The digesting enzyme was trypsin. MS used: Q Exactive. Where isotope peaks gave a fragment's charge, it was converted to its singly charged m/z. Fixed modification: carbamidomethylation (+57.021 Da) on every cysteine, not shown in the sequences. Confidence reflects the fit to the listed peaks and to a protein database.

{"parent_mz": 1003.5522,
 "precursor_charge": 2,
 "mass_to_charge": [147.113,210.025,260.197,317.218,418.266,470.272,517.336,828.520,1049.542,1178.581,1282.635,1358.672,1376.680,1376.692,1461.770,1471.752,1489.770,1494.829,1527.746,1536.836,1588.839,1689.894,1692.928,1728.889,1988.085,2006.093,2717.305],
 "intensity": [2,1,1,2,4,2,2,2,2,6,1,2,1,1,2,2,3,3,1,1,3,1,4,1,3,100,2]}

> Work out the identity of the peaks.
{"y1 +K": 147.113, "y2 +L": 260.197, "y3 +G": 317.218, "y4 +T": 418.266, "y5 +V": 517.336, "y8 +PTI": 828.520, "y14": 1536.836, "y15 +R": 1692.928, "b4": 470.272, "b9": 1049.542, "b10 +E": 1178.581, "b12 +PT": 1376.680, "b13 +I": 1489.770, "b14 +V": 1588.839, "b15 +T": 1689.894, "b12-H2O": 1358.672, "b13-H2O": 1471.752, "b16-H2O": 1728.889, "a13": 1461.770, "p": 2006.093}

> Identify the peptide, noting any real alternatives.
VVDRPGYYVEPTIVTGLK, very high

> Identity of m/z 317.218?
The signal at m/z 317.218 is annotated y3: the last 3 residues (GLK), charge 1+.

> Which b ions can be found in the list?
b4, b9, b10, b12, b13, b14 and b15.